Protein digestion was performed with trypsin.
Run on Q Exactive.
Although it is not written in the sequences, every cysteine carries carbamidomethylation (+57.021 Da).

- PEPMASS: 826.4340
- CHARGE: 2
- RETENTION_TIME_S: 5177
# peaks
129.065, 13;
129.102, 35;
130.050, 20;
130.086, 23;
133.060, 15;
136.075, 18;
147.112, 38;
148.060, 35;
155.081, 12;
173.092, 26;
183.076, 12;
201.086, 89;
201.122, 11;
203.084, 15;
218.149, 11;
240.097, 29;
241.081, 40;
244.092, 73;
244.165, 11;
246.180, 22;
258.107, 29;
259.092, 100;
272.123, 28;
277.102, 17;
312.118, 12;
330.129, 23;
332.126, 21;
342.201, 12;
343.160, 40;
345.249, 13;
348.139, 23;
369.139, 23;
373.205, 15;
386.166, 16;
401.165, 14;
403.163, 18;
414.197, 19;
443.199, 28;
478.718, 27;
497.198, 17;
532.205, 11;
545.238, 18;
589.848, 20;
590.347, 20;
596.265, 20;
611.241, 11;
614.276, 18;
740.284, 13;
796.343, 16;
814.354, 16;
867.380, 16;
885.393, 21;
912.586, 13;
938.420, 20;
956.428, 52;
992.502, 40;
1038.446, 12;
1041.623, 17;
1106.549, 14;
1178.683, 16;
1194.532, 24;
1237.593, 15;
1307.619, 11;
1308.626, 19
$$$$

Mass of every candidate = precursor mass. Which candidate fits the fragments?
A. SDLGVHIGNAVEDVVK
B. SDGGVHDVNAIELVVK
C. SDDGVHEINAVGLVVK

The answer is C. Matched b and y ions by option: 4 for A, 5 for B and 12 for C.

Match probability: 0.99
Assignments:
m/z 129.102: y1-H2O
m/z 130.086: y1-NH3
m/z 147.112: y1
m/z 246.180: y2
m/z 345.249: y3
m/z 589.848: y11++
m/z 590.347: y11++ isotope
m/z 611.241: b6
m/z 740.284: b7
m/z 912.586: y9
m/z 1038.446: b10
m/z 1041.623: y10
m/z 1178.683: y11
m/z 1194.532: b12
m/z 1307.619: b13